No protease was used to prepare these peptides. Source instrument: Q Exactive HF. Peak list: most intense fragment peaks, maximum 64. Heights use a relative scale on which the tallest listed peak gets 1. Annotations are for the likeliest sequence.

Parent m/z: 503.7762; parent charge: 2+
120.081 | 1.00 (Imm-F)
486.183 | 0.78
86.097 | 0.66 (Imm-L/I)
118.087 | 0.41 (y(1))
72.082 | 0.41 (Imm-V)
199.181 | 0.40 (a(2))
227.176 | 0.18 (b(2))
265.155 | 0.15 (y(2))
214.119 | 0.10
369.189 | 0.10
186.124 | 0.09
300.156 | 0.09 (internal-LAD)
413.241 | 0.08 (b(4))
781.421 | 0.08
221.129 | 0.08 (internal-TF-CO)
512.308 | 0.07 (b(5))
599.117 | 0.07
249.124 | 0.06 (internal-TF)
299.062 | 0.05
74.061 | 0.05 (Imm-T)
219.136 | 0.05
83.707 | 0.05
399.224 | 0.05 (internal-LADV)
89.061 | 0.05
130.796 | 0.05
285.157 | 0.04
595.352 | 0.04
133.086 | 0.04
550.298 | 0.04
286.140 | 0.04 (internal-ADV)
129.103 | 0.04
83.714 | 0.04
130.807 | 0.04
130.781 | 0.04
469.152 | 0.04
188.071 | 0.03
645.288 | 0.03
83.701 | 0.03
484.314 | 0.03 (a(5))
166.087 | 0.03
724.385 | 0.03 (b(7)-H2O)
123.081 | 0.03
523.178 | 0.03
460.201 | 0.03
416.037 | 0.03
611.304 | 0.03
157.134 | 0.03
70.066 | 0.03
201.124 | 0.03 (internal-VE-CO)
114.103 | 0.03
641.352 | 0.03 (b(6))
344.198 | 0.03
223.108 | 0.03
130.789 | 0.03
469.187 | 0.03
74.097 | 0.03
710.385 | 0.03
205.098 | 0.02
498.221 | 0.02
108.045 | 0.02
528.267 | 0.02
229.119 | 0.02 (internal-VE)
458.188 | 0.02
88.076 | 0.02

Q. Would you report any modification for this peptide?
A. No, none.

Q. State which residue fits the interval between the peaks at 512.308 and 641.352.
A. Observed 129.044, residue mass 129.043, matched to glutamate (E).

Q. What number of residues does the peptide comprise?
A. Residues: 9.

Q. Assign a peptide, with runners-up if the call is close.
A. LLADVETFV
Reliability: secure

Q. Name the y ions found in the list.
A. y1 and y2.

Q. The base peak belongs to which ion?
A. Assignment for m/z 120.081: Imm-F, i.e. the immonium ion of phenylalanine.